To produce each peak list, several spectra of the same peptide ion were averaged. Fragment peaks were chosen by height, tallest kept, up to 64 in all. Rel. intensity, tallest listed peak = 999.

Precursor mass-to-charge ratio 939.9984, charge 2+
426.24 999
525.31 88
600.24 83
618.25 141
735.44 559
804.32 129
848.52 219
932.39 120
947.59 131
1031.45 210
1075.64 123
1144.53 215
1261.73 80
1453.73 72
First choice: DAGC(+57.02)TLWQVLPLVPPGR, probability 90%
Modifications: carbamidomethylation on C4
Chemical formula: C85H135N23O23S
Calculated mass: 1877.9822 Da
Explained intensity: 100%
Bond coverage: 7 of 16
Order taken from the database: D1-L6, P11-L12, P14-R17
Annotation: 426.24 y4, 735.44 y7, 848.52 y8, 1144.53 b10, 1031.45 b9, 618.25 b6, 947.59 y9, 804.32 b7, 1075.64 y10, 932.39 b8, 525.31 y5, 600.24 b6-H2O, 1261.73 y11, 1453.73 b13

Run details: The sample was sourced from Zea mays. Fragmentation by CID.